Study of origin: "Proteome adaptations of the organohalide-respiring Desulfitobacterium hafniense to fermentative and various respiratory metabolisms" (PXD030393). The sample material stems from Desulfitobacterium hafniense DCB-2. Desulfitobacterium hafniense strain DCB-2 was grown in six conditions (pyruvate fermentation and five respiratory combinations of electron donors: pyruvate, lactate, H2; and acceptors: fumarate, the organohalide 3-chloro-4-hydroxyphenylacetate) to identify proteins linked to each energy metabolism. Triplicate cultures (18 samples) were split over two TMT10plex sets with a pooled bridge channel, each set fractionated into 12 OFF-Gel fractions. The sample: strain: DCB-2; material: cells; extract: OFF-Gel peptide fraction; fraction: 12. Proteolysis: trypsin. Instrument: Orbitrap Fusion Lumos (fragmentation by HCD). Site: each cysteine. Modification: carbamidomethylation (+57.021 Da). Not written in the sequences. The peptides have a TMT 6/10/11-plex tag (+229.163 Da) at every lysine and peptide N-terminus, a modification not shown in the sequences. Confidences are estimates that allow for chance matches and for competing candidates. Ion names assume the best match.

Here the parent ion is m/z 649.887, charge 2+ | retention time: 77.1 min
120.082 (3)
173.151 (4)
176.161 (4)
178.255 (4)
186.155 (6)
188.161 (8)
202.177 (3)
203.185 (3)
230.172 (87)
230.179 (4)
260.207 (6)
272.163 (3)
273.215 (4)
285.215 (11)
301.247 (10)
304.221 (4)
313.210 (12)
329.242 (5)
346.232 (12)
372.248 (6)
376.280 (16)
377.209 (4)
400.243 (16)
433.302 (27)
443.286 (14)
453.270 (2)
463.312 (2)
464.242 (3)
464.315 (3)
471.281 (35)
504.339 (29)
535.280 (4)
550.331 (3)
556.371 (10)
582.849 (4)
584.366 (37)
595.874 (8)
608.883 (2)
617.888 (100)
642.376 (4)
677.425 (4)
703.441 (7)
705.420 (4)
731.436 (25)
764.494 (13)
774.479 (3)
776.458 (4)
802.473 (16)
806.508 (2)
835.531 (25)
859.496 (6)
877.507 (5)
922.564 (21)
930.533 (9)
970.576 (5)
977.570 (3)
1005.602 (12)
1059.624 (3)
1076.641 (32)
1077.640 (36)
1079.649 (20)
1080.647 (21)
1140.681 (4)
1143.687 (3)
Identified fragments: 617.888 parent-CH4SO^2, 230.172 tag ion, 584.366 b4-CH4SO, 471.281 b3-CH4SO, 504.339 y3, 433.302 y2, 731.436 b5-CH4SO, 835.531 y6, 922.564 y7, 376.280 y1, 802.473 b6-CH4SO, 400.243 b2-CH4SO, 764.494 y5, 859.496 b7-CH4SO, 377.209 b1, 535.280 b3, 464.242 b2, 120.082 imm. F, 453.270 y7-NH3^2
Putative peptide: M(ox)SALFAGK
Reliability: confident, 99%
Close rivals: none
PTMs: oxidation on M1
Formula: C53[13C]8H101N11[15N]2O15S
Calculated mass: 1297.7470 Da
Intensity explained: 58%
Bond coverage: 6 of 7
Protein: Hydrogen:quinone oxidoreductase (Dhaf_2742, B8FWF6)
Protein's organism: Desulfitobacterium hafniense
Residues whose order the peaks leave open: L4-F5